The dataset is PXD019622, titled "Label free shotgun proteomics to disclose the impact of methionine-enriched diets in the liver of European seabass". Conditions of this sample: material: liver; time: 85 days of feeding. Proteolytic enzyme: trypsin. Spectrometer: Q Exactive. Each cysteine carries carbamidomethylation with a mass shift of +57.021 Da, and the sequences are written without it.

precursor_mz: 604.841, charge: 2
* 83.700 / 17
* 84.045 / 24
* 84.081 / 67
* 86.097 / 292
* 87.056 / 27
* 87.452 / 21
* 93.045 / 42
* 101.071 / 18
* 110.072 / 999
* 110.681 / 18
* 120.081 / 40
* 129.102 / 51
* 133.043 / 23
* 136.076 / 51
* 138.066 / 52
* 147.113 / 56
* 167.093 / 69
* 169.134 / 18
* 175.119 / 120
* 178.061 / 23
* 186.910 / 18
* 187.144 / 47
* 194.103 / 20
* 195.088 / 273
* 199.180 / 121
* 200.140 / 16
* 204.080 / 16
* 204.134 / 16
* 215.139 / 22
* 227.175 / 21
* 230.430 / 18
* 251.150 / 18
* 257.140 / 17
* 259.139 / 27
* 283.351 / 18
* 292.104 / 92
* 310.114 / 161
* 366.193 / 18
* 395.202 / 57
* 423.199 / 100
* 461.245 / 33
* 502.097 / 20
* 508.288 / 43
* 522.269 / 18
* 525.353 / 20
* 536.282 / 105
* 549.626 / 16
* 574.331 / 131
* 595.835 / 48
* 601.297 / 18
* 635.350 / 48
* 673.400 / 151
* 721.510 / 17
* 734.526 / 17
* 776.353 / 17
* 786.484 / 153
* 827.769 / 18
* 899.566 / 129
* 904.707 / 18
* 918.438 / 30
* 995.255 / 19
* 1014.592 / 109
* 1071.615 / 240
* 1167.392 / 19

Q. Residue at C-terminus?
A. R, arginine.

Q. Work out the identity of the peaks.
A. {"y1 +R": 175.119, "y4 +NAT": 461.245, "y5 +L": 574.331, "y6 +V": 673.400, "y7 +L": 786.484, "y8 +L": 899.566, "y9 +D": 1014.592, "y10 +G": 1071.615, "b2 +HG": 195.088, "b3 +D": 310.114, "b4 +L": 423.199, "b5 +L": 536.282, "b6 +V": 635.350, "y2-NH3": 259.139, "b3-H2O": 292.104, "a2": 167.093, "a4": 395.202, "a5": 508.288, "p-H2O++": 595.835, "internal-LL-CO": 199.180, "internal-LL": 227.175, "Imm-L/I": 86.097, "Imm-N": 87.056, "Imm-H": 110.072}

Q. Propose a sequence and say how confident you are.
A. HGDLLVLNATR
Confidence: confident